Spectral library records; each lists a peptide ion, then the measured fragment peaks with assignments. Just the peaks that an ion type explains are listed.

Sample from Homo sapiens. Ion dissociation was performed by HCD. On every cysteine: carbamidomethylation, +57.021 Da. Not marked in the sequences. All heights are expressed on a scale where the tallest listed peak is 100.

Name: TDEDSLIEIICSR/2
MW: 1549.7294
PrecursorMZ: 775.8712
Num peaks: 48
102.056 9 E immonium
133.043 3 C(cam) immonium
158.092 4 y1-NH3
173.129 6 int SL-CO
175.119 19 y1
189.087 24 a2
199.071 10 b2-H2O
199.181 3 int LI-CO
201.124 10 int SL
203.067 5 int DS
215.140 11 int IE-CO
217.082 67 b2
227.067 7 int DE-H2O
227.176 3 int LI
243.134 14 int IE
245.077 27 int DE
245.126 6 y2-NH3
248.071 3 int CS
262.151 15 y2
274.123 3 int IC
298.140 12 int DSL-H2O
314.098 13 int EDS-H2O
316.151 3 int DSL
328.115 10 b3-H2O
332.109 9 int EDS
342.095 3 int DED-H2O
346.124 15 b3
356.217 12 int LIE
360.105 12 int DED
405.152 12 y3-NH3
422.181 34 y3
443.140 6 b4-H2O
447.137 3 int DEDS
461.150 13 b4
518.242 6 y4-NH3
530.177 8 b5-H2O
535.267 51 y4
548.184 7 b5
633.270 6 a6
643.254 7 b6-H2O
648.349 54 y5
661.269 7 b6
759.380 11 y6-H2O
890.476 100 y7
1003.560 27 y8
1090.596 22 y9
1205.628 13 y10
1334.659 6 y11
Estimated probability: 99%

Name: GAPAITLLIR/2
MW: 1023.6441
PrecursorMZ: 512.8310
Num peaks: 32
129.066 6 b2
141.103 30 int AP-CO
157.134 3 int AI-CO
158.093 3 y1-NH3
169.098 72 int AP
175.120 17 y1
185.129 3 int AI
197.129 4 int IT-H2O
199.181 39 int LL-CO
215.139 5 int IT
226.119 11 b3
227.176 20 int LL
269.162 5 a4
282.182 18 int PAI
288.204 9 y2
297.157 11 b4
328.224 1 int ITL
382.246 3 a5
383.231 5 int PAIT
384.261 3 y3-NH3
401.288 18 y3
410.240 3 b5
439.795 6 y8-H2O(2+)
448.801 95 y8(2+)
496.316 4 int PAITL
503.826 1 p-H2O(2+)
609.401 3 int PAITLL
615.421 98 y5
710.492 1 y6-H2O
728.505 100 y6
799.542 66 y7
896.593 23 y8
Estimated probability: 99%

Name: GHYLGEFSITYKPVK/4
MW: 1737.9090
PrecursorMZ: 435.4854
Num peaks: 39
102.055 23 E immonium
110.072 17 H immonium
120.081 100 F immonium
129.102 21 y1-H2O
130.086 10 y1-NH3
136.076 31 Y immonium
147.113 12 y1
167.093 4 a2
169.134 5 int PV-CO
173.129 36 int SI-CO
187.072 10 int GE
187.144 5 int IT-CO
195.088 26 b2
197.129 6 int PV
201.123 13 int SI
207.113 8 int FS-CO
215.139 7 int IT
235.108 7 int FS
292.165 2 int YK
301.131 2 int HY
340.138 3 b3-H2O
343.234 19 y3
358.151 34 b3
368.224 11 y6(2+)
424.765 7 y7(2+)
471.235 9 b4
471.328 6 y4
500.260 4 a5
528.254 23 b5
532.813 6 y9-H2O(2+)
541.815 16 y9(2+)
597.333 6 y10-H2O(2+)
597.833 7 y10-H2O(2+) M+1
625.845 4 y11-H2O(2+)
634.395 11 y5
657.297 18 b6
735.440 43 y6
848.529 8 y7
935.556 7 y8
Estimated probability: 99%